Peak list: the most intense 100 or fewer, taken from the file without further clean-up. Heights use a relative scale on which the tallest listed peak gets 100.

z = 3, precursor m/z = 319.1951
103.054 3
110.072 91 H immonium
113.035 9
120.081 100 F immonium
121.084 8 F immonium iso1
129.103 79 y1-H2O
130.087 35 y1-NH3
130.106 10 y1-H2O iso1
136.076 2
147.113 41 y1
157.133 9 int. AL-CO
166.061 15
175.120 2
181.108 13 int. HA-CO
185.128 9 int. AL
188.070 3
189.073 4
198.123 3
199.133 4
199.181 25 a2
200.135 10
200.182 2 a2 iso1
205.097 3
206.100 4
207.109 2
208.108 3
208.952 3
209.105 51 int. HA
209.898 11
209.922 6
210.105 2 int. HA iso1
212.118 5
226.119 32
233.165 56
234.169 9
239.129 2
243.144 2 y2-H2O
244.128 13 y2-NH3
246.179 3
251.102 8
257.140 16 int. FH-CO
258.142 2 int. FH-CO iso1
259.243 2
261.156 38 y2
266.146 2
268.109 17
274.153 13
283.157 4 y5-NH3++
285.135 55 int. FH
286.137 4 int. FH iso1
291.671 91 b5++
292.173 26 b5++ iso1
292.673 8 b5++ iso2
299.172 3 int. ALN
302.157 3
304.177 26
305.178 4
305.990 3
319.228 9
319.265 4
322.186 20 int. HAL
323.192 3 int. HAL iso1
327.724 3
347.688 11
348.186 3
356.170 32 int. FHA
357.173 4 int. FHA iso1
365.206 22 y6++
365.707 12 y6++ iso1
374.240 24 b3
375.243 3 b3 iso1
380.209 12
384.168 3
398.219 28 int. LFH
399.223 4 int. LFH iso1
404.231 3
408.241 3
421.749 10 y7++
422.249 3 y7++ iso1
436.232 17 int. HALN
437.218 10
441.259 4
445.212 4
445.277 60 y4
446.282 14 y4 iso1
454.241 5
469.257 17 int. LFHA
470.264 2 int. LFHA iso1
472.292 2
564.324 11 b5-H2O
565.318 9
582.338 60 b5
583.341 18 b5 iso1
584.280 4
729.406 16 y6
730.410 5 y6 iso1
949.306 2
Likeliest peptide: ILFHALNK
Probability: 99%
Other candidates: nothing close
Modifications: none; Calculated mass: 954.5651 Da; Error: -1.7 ppm; Bond coverage: 7 of 7; Source protein: Tetracycline resistance protein Tn5397 (tetM, Q188V1); Location: 111-118; Protein's organism: Clostridioides difficile; Measured neutral mass: 954.563 Da; Residues whose order the peaks leave open: none

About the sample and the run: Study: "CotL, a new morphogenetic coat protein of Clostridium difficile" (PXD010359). Biological source: Clostridioides difficile 630. The sample: strain: 630; material: spores; extract: total spore proteins, urea 8 M. Proteins were cut into peptides with trypsin. Run on Q Exactive HF, fragmented with HCD.